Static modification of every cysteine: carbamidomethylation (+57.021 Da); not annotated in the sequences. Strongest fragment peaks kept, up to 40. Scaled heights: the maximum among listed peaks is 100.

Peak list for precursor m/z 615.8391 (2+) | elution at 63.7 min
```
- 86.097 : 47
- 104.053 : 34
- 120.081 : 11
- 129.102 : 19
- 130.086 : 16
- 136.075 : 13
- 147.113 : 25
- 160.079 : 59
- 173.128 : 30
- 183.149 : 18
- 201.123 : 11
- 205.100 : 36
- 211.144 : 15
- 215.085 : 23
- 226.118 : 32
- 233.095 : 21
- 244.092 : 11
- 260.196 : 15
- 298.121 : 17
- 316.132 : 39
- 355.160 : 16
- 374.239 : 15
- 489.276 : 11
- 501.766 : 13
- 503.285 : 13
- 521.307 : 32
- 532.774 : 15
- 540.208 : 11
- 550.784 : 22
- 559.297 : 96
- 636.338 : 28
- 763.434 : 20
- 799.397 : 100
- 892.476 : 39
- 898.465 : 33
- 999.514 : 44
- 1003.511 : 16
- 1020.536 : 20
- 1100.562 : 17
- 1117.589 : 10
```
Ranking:
* IPQEFLDQIK [almost certain]
PTMs: none
Calculated monoisotopic mass: 1229.6656 Da
Cleavages seen: 7 of 9
Protein: Putative fructokinase (PBR_2406, D8DUL3)
Precursor neutral mass: 1229.664 Da
Stretches of unproven order: F5-L6, D7-Q8
Assigned peaks:
* 86.097 = imm. L/I
* 120.081 = imm. F
* 129.102 = y1-H2O
* 130.086 = y1-NH3
* 147.113 = y1
* 183.149 = a2
* 211.144 = b2
* 260.196 = y2
* 355.160 = int(PQE)
* 501.766 = y8-H2O 2+
* 503.285 = y4
* 550.784 = y9-NH3 2+
* 559.297 = y9 2+
* 763.434 = y6
* 892.476 = y7
* 1003.511 = y8-NH3
* 1020.536 = y8
* 1100.562 = y9-NH3
* 1117.589 = y9
Likely co-fragmented peptide: MTTVYDFNLK (2+, m/z 616.30): b2 233.095, y3 374.239, y4 521.307, y5 636.338, y6 799.397, y7 898.465, y8 999.514

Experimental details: The material is from Segatella baroniae B14. Conditions of this sample: strain: B14; material: cells; medium: M2-B. Cleaved with trypsin. The spectra come from Q Exactive HF, and fragmentation was by HCD.